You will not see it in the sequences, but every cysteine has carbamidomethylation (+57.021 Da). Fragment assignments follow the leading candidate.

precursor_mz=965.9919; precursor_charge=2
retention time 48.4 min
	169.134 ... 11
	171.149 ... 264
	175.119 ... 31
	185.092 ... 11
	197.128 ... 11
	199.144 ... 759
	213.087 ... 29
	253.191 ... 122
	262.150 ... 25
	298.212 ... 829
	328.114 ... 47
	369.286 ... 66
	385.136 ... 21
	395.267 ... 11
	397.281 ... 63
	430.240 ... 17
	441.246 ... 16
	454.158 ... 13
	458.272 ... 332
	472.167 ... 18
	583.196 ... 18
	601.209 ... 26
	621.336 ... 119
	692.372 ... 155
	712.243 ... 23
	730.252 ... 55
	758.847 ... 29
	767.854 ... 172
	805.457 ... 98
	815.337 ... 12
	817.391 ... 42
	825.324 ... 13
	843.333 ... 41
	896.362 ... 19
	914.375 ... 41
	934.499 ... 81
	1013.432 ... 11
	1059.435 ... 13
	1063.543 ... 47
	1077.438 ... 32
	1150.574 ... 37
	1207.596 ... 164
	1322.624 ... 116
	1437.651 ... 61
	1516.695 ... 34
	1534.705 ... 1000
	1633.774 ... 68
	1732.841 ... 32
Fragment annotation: [(175.12, "y1 +R"), (262.15, "y2 +S"), (458.27, "y4 +PV"), (621.34, "y5 +Y"), (692.37, "y6 +A"), (805.46, "y7 +I"), (934.50, "y8 +E"), (1063.54, "y9 +E"), (1150.57, "y10 +S"), (1207.60, "y11 +G"), (1322.62, "y12 +D"), (1437.65, "y13 +D"), (1534.71, "y14 +P"), (767.85, "y14++"), (1633.77, "y15 +V"), (817.39, "y15++"), (1732.84, "y16 +V"), (199.14, "b2 +VV"), (298.21, "b3 +V"), (397.28, "b4 +V"), (441.25, "y4-NH3"), (1516.70, "y14-H2O"), (758.85, "y14-H2O++"), (171.15, "a2"), (369.29, "a4"), (169.13, "internal VP-CO"), (185.09, "internal PD-CO"), (197.13, "internal VP"), (213.09, "internal PD"), (328.11, "internal PDD"), (385.14, "internal PDDG"), (395.27, "internal VVVP"), (472.17, "internal PDDGS"), (601.21, "internal PDDGSE")]
Suggested sequence: VVVVPDDGSEEIAYPVSR [confident]
Modified residues: none | Formula: C85H135N21O30 | Calculated mass: 1929.9684 Da | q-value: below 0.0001 | From protein: DNA-directed RNA polymerase subunit beta' (rpoC, Q0RRS9) | Protein positions: 1051-1068 | Measured neutral mass: 1929.969 Da

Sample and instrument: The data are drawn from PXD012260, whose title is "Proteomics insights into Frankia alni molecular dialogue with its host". The sample was taken from Frankia alni ACN14a. Sample conditions: strain: ACN14a. The digesting enzyme was trypsin. Measurements were performed with Q Exactive as the instrument.